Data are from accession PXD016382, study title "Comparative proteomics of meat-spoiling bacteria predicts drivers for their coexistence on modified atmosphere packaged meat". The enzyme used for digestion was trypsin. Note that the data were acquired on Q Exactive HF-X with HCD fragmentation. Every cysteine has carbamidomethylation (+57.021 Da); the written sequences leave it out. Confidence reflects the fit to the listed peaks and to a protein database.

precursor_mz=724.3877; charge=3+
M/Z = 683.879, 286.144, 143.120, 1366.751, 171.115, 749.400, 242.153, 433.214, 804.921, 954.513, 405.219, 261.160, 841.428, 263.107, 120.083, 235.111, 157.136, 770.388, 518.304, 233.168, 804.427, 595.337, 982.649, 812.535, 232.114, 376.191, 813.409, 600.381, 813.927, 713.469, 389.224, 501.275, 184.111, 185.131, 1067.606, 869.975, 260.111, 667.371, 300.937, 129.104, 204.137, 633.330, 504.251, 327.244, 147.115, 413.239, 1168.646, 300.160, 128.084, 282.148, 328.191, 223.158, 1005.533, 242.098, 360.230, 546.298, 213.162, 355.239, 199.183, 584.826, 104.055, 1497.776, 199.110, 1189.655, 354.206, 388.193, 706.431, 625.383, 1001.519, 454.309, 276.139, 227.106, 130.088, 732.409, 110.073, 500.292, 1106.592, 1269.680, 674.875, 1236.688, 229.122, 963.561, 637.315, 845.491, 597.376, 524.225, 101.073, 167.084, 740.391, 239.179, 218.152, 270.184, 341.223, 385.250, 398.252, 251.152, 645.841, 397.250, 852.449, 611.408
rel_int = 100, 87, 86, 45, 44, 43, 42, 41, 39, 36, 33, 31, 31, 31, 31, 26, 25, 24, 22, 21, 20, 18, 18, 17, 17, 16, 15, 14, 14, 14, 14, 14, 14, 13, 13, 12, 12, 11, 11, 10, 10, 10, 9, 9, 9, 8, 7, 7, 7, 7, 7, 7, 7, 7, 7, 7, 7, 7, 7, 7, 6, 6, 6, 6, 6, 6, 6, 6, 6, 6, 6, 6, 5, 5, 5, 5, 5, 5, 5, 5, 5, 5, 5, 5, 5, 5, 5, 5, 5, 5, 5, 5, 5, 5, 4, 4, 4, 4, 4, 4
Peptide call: GIDFIQMPTTILAHDSAVGGK
Probability: 99%
Modifications: none | Calculated monoisotopic mass: 2170.1092 Da | Mass error: +14.7 ppm | Share of listed intensity explained: 73% | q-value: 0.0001 | Precursor neutral mass: 2170.141 Da
Fragment ions: immonium Q at 101.073, immonium M at 104.055, immonium H at 110.073, immonium F at 120.083, y1-H2O at 129.104, y1-NH3 at 130.088, a2 at 143.120, y1 at 147.115, internal LA-CO at 157.136, b2 at 171.115, internal LA at 185.131, internal PT at 199.110, y2 at 204.137, internal ID at 229.122, internal QM-CO at 232.114, internal DF-CO at 235.111, internal IQ at 242.153, internal QM at 260.111, y3 at 261.160, internal DF at 263.107, internal PTT-H2O at 282.148, b3 at 286.144, internal PTT at 300.160, y4 at 360.230, internal IDF at 376.191, internal FIQ at 389.224, a4 at 405.219, b4 at 433.214, y6-H2O at 500.292, y6-NH3 at 501.275, internal DFIQ at 504.251, y6 at 518.304, b5 at 546.298, y12(2+) at 584.826, y7 at 633.330, y14-H2O(2+) at 674.875, y14(2+) at 683.879, y15-H2O(2+) at 740.391, y15(2+) at 749.400, y8 at 770.388, y16-H2O(2+) at 804.427, y16-NH3(2+) at 804.921, y9 at 841.428, y17(2+) at 869.975, y10 at 954.513, y11 at 1067.606, y12 at 1168.646, y14 at 1366.751